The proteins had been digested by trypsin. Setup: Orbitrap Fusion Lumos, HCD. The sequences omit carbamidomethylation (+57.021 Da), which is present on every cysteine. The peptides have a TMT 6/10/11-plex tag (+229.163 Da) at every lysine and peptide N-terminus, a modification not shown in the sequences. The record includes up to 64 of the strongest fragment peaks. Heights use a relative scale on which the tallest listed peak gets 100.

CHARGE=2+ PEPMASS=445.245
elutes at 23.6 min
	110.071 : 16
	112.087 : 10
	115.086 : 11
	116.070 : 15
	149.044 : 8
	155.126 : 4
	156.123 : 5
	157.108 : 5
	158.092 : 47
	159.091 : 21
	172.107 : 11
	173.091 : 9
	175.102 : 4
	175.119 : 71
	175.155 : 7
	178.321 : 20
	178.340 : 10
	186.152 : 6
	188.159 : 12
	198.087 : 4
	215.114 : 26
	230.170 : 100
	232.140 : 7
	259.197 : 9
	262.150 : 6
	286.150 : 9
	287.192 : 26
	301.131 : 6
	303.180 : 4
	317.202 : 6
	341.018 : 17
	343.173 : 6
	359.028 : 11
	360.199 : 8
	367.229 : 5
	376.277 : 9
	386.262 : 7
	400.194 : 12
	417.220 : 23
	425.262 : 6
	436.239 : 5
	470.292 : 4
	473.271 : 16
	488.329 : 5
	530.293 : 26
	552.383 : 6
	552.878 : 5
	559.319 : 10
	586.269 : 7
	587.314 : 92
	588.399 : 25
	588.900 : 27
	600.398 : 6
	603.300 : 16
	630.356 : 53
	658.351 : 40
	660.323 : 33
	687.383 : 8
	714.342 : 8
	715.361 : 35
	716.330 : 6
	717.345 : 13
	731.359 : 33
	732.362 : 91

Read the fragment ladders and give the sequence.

Precursor record: m/z 445.245 | charge 2+ | neutral mass 888.475 Da.

The y series is read from the C-terminus and starts from water plus a proton (19.018):
y1 175.119: +156.101 = R
y2 232.140: +57.021 = G
y3 303.180: +71.040 = A
y4 360.199: +57.019 = G
y5 417.220: +57.021 = G
y6 603.300: +186.080 = W
Step from the final y ion to the whole peptide (MH+): 286.18 = G with the terminal +229.16

b ions, from the N-terminus, starting at a proton (1.007):
b1 287.192: +286.185 = G with the terminal +229.16
b2 473.271: +186.079 = W
b3 530.293: +57.022 = G
b4 587.314: +57.021 = G
b5 658.351: +71.037 = A
End of the b ladder to MH+ - H2O: 213.12 = a gap, perhaps G + R, or N + V

The matched sequence, GWGGAGR, has a theoretical mass of 888.477 Da.

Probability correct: 0.99
Explained peaks:
- 112.087: immonium R-NH3
- 157.108: y1-H2O
- 158.092: y1-NH3
- 159.091: immonium W
- 175.119: y1
- 215.114: y2-NH3
- 230.170: whole tag
- 232.140: y2
- 259.197: a1
- 286.150: y3-NH3
- 287.192: b1
- 301.131: internal WGG
- 303.180: y3
- 343.173: y4-NH3
- 360.199: y4
- 400.194: y5-NH3
- 417.220: y5
- 436.239: prec-H2O++
- 473.271: b2
- 530.293: b3
- 559.319: a4
- 586.269: y6-NH3
- 587.314: b4
- 603.300: y6
- 630.356: a5
- 658.351: b5